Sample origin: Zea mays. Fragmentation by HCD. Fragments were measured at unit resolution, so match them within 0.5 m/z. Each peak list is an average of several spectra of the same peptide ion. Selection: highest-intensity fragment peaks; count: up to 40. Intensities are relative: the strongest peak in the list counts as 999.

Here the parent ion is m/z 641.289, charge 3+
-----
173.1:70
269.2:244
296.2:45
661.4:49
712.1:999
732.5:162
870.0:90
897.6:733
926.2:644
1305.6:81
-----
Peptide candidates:
1. AGGGAADEEEFRAEVEER 0.90
Elemental formula: C78H120N24O33
Calculated mass: 1920.8450 Da
Matched intensity: 84%
Bond coverage: 5 of 17
Order taken from the database: G3-D7, E8-R12, E14-R18
Peak labels:
mz,ion
296.2,b5-H2O
661.4,y5
712.1,y11(2+)
732.5,y6
897.6,y16(2+)
926.2,y17(2+)